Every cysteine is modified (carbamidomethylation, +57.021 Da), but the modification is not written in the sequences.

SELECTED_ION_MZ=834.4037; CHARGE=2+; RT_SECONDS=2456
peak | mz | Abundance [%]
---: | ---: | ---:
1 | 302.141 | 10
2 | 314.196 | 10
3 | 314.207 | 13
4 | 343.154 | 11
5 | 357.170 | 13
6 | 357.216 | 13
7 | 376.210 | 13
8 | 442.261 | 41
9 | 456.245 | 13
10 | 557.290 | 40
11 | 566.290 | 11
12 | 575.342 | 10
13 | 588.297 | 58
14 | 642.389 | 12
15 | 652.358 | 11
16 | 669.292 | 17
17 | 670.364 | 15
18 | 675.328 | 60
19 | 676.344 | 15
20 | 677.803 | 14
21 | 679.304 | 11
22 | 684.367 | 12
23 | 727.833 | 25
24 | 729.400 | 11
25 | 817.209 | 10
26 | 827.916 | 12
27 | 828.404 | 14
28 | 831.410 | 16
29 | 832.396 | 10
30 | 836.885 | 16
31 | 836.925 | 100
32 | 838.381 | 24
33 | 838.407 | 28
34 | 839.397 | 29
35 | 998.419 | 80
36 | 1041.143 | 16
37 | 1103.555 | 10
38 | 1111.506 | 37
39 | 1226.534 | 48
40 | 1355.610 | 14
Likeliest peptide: TLVQDICYSPDTQK
ID confidence: 0.99
Close rivals: none
PTMs: only the fixed ones | Calculated mass: 1666.7872 Da | Error: +3.4 ppm | Share of listed intensity explained: 47% | Source protein: Phenazine biosynthesis-like domain-containing protein (PBLD, P30039) | Location: 147-160 | Organism: Homo sapiens | Precursor neutral mass: 1666.793 Da | Cleavage: one end was not made by the enzyme | Order not shown by the fragments: T1-V3, C7-Y8, P10-K14
Ion assignments: 588.297 -> y5+, 675.328 -> y6+, 998.419 -> y8+, 1111.506 -> y9+, 1226.534 -> y10+, 677.803 -> y11++, 314.207 -> b3+, 442.261 -> b4+, 557.290 -> b5+, 669.292 -> y11-NH3++, 652.358 -> b6-H2O+, 456.245 -> int LVQD

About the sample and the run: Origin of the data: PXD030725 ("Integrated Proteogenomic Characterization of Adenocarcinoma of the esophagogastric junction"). In terms of species, the sample is from Homo sapiens. Conditions of this sample: material: esophagogastric junction tissue. The peptides result from digestion with trypsin. The measurements were made on autoflex.